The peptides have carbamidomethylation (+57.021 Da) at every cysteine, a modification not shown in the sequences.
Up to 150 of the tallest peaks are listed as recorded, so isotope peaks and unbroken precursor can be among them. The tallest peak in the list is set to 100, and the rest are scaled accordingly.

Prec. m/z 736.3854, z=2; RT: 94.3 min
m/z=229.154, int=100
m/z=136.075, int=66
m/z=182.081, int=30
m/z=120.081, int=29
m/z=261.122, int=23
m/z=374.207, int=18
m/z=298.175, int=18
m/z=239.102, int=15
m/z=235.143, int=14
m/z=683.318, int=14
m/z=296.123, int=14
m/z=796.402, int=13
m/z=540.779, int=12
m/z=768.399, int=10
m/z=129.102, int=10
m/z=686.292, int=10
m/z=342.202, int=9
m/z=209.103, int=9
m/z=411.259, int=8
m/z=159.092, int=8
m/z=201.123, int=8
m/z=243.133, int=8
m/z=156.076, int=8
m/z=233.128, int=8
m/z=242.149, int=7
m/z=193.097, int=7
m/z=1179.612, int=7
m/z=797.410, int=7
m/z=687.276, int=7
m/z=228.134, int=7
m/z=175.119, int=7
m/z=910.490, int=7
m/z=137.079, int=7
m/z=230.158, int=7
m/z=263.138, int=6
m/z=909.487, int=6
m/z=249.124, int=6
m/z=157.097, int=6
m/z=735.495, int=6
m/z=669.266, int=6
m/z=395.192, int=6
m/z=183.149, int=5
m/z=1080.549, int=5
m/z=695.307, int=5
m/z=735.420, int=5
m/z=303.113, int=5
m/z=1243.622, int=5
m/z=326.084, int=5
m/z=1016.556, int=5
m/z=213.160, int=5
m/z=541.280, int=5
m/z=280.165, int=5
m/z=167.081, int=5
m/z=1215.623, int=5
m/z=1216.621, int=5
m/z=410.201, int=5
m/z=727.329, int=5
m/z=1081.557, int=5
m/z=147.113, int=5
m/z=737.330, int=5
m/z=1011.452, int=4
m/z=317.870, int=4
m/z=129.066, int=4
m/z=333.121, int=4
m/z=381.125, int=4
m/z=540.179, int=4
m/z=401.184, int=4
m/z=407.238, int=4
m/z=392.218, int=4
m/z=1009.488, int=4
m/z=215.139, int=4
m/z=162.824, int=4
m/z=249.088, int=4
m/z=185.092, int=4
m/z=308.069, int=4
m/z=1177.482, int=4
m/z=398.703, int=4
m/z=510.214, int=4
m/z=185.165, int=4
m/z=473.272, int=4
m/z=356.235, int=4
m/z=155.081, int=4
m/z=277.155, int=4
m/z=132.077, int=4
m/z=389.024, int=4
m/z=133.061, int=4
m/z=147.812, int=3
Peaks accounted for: 229.15 y2 +PL, 392.22 y3 +Y, 209.10 b2 +HA, 407.24 b4 +VV, 683.32 b6 +M(+15.99)E, 796.40 b7 +L, 398.70 b7²⁺, 909.49 b8 +I, 1080.55 b10 +NG, 540.78 b10²⁺, 1243.62 b11 +Y, 374.21 y3-H2O, 1016.56 b10-CH4SO, 1179.61 b11-CH4SO, 1215.62 a11, 136.08 immonium Y, 137.08 immonium Y+i, 230.16 y2+i, 541.28 b10²⁺+i, 797.41 b7+i, 910.49 b8+i, 1081.56 b10+i, 1216.62 a11+i
Proposed peptides: {"HAVVM(+15.99)ELINGYPL": "99%"}
Modified residues: oxidation on M5 | Chemical formula: C67H106N16O19S | Monoisotopic mass: 1470.7541 Da | Explained intensity: 41% | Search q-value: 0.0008 | Observed mass: 1470.756 Da | Specificity: one end was not made by the enzyme | Order taken from the database: H1-A2, M5-E6, N9-G10, P12-L13

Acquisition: Species of origin: Homo sapiens. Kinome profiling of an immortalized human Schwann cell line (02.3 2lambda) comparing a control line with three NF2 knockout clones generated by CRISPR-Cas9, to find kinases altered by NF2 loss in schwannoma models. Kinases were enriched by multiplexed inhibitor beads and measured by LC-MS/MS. Sample conditions: strain: hTERT ipn02.3 2lambda Schwann cell line; material: cultured Schwann cells; genotype: NF2 knockout; clone: NF2 knockout clone 3; medium: DMEM with 10% fetal bovine serum; extract: multiplexed kinase inhibitor bead (MIB) enrichment. Proteins were proteolysed with trypsin. Mass spectrometer: Q Exactive HF. Fragmentation method: HCD.